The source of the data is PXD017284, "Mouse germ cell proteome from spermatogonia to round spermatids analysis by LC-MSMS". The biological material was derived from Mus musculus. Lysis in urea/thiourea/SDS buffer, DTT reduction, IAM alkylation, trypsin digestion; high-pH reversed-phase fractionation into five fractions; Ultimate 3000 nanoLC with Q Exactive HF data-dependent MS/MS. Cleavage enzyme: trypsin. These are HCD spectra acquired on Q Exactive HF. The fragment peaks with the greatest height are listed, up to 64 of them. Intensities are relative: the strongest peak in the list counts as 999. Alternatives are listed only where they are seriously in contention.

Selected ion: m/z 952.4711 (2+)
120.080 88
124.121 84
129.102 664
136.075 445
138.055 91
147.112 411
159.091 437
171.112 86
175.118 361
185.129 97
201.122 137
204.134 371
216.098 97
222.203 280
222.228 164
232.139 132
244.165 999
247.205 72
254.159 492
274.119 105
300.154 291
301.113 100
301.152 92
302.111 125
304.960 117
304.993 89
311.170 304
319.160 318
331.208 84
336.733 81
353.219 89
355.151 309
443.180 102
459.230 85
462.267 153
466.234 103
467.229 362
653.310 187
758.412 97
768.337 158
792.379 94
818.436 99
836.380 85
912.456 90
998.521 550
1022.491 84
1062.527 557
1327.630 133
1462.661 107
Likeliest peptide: IGASLADVDPM[+15.9949]QLDTSVR (strong, 90%)
PTMs: oxidation on M11
Formula: C79H134N22O30S
Calculated monoisotopic mass: 1902.9357 Da
Error: -4.2 ppm
Cleavages seen: 7 of 17
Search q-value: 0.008
Taxon: Mus musculus
Observed mass: 1902.928 Da
Marked peaks:
  175.118 y1
  462.267 y4
  818.436 y7
  1062.527 y9
  1462.661 y13
  171.112 b2
  1327.630 b13
  998.521 y9-CH4SO
  311.170 b4-H2O